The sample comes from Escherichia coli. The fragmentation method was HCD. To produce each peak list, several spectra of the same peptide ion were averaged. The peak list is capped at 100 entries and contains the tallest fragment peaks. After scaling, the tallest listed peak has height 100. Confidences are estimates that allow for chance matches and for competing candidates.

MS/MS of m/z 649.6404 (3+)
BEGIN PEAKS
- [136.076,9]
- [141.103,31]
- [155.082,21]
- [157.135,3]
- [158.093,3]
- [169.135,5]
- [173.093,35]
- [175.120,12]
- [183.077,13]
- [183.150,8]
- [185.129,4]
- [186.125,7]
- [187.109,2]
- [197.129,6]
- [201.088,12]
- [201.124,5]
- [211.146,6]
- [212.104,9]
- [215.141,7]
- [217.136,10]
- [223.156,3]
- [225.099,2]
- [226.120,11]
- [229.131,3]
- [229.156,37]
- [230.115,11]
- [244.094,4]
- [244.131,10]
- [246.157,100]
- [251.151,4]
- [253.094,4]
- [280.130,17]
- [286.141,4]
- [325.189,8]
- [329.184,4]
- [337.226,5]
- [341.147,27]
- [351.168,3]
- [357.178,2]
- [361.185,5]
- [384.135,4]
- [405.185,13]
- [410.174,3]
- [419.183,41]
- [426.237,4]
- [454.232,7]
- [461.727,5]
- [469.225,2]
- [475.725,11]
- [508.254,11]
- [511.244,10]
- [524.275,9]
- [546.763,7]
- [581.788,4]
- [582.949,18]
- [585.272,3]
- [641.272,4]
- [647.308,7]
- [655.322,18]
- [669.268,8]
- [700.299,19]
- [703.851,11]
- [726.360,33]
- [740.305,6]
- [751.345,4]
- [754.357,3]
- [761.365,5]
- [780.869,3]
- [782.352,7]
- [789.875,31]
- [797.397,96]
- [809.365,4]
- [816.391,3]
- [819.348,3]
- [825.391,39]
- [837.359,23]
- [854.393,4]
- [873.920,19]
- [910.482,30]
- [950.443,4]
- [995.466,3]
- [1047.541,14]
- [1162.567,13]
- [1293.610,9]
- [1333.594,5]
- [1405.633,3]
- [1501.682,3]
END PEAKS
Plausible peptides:
  EAPAGDIMDHIAAFFDAR | 99%
Modifications: none | Formula: C86H127N23O27S | Monoisotopic mass: 1945.8992 Da | Order not shown by the fragments: E1-A2
Interpreted peaks: 157.135 is int IA-CO, 158.093 is y1-NH3, 173.093 is a2, 175.120 is y1, 183.077 is b2-H2O, 185.129 is int IA, 201.088 is b2, 223.156 is int HI-CO, 225.099 is int DH-CO, 226.120 is int PAG, 229.131 is y2-NH3, 244.094 is int AGD, 246.157 is y2, 251.151 is int HI, 253.094 is int DH, 280.130 is b3-H2O, 286.141 is int GDI, 341.147 is int PAGD, 351.168 is b4-H2O, 357.178 is int AGDI, 361.185 is y3, 384.135 is int MDH, 410.174 is int FFD, 454.232 is int PAGDI, 508.254 is y4, 524.275 is y9++, 581.788 is y10++, 582.949 is y16+++, 585.272 is int PAGDIM, 647.308 is y11++, 655.322 is y5, 703.851 is y12++, 726.360 is y6, 761.365 is y13++, 780.869 is y14-H2O++, 789.875 is y14++, 797.397 is y7, 816.391 is y15-H2O++, 825.391 is y15++, 873.920 is y16++, 910.482 is y8, 1047.541 is y9, 1162.567 is y10, 1293.610 is y11